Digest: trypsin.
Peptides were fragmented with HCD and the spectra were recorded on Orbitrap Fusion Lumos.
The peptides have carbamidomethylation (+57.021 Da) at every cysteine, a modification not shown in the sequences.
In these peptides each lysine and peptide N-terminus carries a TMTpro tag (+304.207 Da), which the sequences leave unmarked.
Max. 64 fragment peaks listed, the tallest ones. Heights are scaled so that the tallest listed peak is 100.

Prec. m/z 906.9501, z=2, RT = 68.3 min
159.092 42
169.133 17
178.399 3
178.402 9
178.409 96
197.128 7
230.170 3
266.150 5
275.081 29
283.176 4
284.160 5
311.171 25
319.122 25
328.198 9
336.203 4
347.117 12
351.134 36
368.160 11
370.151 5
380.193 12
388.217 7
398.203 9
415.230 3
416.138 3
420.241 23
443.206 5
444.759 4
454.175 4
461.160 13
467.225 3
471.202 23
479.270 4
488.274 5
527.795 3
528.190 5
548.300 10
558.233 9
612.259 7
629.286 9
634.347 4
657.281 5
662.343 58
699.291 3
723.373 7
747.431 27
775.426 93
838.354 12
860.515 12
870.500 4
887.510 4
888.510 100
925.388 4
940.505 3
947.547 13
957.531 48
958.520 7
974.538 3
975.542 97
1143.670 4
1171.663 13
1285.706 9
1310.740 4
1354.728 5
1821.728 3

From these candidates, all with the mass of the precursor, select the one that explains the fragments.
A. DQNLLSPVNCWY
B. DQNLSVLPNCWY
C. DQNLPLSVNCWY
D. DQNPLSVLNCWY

(A)
The b and y ions that match come to 12 for A, 8 for B, 8 for C and 7 for D.

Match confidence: near certain, 99%
Marked peaks:
mz,ion
159.092,imm W
169.133,internal PV-CO
197.128,internal PV
266.150,internal SPV-H2O
275.081,internal NC
284.160,internal SPV
311.171,internal PVN
319.122,internal CW-CO
347.117,internal CW
368.160,y2
398.203,internal SPVN
420.241,b1
461.160,internal NCW
471.202,internal PVNC
528.190,y3
548.300,b2
634.347,a3
657.281,internal PVNCW
662.343,b3
747.431,a4
775.426,b4
838.354,y6
860.515,a5
870.500,b5-H2O
888.510,b5
925.388,y7
947.547,a6
957.531,b6-H2O
958.520,b6-NH3
975.542,b6
1143.670,a8
1171.663,b8
1285.706,b9